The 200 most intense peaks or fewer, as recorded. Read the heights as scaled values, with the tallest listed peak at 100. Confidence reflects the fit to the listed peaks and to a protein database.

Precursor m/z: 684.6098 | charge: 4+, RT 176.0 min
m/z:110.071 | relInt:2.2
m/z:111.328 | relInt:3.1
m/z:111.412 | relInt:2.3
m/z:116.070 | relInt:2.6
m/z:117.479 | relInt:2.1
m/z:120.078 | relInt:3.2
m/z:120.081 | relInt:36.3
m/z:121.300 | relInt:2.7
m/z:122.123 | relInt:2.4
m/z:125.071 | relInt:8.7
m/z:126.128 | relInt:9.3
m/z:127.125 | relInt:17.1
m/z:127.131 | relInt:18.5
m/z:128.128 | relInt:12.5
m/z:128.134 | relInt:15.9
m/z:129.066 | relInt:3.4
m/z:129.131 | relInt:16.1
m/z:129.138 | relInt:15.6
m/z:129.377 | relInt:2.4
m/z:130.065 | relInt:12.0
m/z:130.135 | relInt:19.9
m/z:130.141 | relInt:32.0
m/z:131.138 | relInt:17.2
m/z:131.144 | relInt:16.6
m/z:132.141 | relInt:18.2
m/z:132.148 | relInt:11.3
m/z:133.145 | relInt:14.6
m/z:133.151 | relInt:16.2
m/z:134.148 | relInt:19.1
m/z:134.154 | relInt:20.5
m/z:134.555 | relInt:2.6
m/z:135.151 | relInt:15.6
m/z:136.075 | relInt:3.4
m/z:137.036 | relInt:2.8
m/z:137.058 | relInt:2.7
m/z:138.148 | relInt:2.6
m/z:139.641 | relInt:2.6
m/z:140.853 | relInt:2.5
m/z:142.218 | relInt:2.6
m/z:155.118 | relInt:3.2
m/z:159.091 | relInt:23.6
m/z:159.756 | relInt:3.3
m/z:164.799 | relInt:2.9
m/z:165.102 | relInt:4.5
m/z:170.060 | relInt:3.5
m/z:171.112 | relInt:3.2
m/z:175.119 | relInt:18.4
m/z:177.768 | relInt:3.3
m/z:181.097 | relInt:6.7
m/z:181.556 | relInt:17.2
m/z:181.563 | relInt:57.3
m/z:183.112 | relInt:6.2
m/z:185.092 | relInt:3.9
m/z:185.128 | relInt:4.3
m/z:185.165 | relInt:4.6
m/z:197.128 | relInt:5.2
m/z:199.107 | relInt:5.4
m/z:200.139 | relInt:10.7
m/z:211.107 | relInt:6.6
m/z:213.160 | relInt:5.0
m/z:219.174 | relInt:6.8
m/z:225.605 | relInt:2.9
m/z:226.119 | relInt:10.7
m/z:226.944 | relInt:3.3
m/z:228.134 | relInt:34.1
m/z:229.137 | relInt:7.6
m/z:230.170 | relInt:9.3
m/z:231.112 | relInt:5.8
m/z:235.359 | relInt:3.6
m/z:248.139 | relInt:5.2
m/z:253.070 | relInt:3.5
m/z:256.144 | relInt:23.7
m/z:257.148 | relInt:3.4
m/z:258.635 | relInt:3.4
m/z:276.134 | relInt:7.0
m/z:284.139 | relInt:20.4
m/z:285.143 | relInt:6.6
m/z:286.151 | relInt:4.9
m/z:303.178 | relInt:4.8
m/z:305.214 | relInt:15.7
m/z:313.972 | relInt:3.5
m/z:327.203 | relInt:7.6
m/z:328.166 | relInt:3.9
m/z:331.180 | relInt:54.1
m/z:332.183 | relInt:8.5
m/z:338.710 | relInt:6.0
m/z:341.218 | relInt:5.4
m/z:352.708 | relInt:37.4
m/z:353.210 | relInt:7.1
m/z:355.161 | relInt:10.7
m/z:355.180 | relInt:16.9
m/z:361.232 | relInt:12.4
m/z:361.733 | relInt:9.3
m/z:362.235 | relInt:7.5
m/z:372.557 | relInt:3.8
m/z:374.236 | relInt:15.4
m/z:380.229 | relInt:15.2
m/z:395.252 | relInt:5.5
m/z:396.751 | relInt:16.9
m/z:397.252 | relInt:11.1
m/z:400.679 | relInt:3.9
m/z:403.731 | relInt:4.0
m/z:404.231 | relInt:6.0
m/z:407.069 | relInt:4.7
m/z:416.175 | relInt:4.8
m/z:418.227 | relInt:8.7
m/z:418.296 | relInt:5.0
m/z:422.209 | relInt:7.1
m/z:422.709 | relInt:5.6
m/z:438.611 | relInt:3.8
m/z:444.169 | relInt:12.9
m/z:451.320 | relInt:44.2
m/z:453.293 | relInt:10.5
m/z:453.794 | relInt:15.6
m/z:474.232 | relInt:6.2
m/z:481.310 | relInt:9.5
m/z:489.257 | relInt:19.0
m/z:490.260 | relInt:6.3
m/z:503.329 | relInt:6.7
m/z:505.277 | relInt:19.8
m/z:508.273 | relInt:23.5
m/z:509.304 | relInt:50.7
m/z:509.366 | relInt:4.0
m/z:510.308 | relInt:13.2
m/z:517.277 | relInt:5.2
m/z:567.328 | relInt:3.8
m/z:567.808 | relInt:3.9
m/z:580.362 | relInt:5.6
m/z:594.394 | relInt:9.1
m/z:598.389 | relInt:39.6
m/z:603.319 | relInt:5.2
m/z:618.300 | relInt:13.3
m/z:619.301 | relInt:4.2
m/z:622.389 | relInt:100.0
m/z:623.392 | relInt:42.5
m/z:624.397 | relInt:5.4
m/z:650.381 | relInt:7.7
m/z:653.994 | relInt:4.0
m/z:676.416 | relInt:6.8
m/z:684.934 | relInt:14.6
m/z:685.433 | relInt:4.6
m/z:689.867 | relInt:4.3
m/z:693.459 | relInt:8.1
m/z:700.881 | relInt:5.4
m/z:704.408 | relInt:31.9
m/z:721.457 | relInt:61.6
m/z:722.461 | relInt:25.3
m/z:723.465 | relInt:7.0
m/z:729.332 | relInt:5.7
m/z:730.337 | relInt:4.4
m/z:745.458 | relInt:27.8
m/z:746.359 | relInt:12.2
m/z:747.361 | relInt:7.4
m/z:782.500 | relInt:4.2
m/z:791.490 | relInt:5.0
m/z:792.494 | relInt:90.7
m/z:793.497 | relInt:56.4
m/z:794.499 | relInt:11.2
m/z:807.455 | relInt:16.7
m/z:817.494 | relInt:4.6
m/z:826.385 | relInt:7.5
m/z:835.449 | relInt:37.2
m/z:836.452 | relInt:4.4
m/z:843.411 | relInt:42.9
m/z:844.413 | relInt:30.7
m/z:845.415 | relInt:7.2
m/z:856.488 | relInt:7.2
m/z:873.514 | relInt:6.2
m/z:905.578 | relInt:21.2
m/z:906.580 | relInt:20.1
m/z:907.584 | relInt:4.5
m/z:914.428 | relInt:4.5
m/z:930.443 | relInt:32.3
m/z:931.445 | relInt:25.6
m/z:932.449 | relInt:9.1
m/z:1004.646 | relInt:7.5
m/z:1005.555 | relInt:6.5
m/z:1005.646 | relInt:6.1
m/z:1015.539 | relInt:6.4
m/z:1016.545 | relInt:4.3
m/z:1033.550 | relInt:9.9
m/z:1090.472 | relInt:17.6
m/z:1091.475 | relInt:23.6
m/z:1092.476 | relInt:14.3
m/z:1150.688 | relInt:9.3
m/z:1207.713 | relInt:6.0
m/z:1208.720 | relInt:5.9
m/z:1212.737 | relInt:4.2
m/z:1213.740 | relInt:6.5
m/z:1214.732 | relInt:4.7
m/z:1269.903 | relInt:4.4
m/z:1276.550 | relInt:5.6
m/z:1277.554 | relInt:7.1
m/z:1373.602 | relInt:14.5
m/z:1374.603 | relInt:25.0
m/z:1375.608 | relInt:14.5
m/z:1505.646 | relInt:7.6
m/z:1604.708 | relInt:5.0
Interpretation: [TMTpro]-GFLVALVQVMPWC[Carbamidomethyl]SPQEWQR
Confidence in the match: very high, 99%
PTMs: a TMTpro tag on the N-terminus and carbamidomethylation on C13; Theoretical neutral mass: 2734.4048 Da; Matched intensity: 53%; Cleavages seen: 16 of 19; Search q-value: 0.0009; Protein match: Gem-associated protein 4 (GEMIN4, P57678); Species: Homo sapiens; Precursor neutral mass: 2734.410 Da
Fragment matches: 120.081 [immonium F] | 126.128 [tag reporter] | 127.125 [tag reporter] | 127.131 [tag reporter] | 128.128 [tag reporter] | 128.134 [tag reporter] | 129.131 [tag reporter] | 129.138 [tag reporter] | 130.135 [tag reporter] | 130.141 [tag reporter] | 131.138 [tag reporter] | 131.144 [tag reporter] | 132.141 [tag reporter] | 132.148 [tag reporter] | 133.145 [tag reporter] | 133.151 [tag reporter] | 134.148 [tag reporter] | 134.154 [tag reporter] | 135.151 [tag reporter] | 159.091 [immonium W] | 175.119 [y1] | 286.151 [y2-NH3] | 303.178 [y2] | 305.214 [whole tag] | 327.203 [internal-VQV] | 328.166 [internal-VMP] | 341.218 [internal-LVQ] | 355.161 [internal-PQE] | 422.209 [y6 2+] | 422.709 [y6 2+ 13C] | 444.169 [internal-PWC[Carbamidomethyl]] | 481.310 [a2] | 489.257 [y3] | 490.260 [y3 13C] | 509.304 [b2] | 510.308 [b2 13C] | 594.394 [a3] | 618.300 [y4] | 619.301 [y4 13C] | 622.389 [b3] | 623.392 [b3 13C] | 624.397 [b3 13C2] | 693.459 [a4] | 721.457 [b4] | 722.461 [b4 13C] | 723.465 [b4 13C2] | 729.332 [y5-NH3] | 730.337 [y5-NH3 13C] | 746.359 [y5] | 747.361 [y5 13C] | 792.494 [b5] | 793.497 [b5 13C] | 794.499 [b5 13C2] | 826.385 [y6-NH3] | 843.411 [y6] | 844.413 [y6 13C] | 845.415 [y6 13C2] | 905.578 [b6] | 906.580 [b6 13C] | 907.584 [b6 13C2] | 930.443 [y7] | 931.445 [y7 13C] | 932.449 [y7 13C2] | 1004.646 [b7] | 1005.646 [b7 13C] | 1090.472 [y8] | 1091.475 [y8 13C] | 1092.476 [y8 13C2] | 1276.550 [y9] | 1277.554 [y9 13C] | 1373.602 [y10]

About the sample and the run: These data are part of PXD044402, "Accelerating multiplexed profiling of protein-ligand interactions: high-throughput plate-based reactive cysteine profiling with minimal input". Taxonomy: Homo sapiens. The protease used was trypsin. Fragmentation was carried out by HCD, with Orbitrap Eclipse as the instrument.